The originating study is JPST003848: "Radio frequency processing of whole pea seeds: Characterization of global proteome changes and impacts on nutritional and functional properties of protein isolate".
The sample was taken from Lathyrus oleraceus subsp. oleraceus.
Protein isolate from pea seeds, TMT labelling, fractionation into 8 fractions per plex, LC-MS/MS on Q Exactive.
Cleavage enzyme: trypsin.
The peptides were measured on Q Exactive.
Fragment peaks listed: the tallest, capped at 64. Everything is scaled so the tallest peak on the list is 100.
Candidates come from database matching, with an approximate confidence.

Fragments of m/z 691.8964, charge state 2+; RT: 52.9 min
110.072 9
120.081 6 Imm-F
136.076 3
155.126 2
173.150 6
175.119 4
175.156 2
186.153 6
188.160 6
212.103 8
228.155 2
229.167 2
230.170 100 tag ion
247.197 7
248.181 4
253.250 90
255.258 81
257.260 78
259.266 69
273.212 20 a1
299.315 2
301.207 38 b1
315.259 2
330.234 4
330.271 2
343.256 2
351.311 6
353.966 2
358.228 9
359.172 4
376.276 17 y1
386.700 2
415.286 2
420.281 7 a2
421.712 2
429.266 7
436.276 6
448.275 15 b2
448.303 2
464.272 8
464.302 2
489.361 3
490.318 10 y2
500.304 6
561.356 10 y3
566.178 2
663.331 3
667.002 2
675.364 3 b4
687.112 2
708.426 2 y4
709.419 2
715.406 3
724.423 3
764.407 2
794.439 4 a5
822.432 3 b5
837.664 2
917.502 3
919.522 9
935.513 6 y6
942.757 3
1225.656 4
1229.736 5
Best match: [TMT6plex]-AFP[Oxidation]NFANK[TMT6plex]
Confidence in the match: moderate, 75%
Alternatives: something unlisted (very weak, 25%)
Neutral mass: 1381.778 Da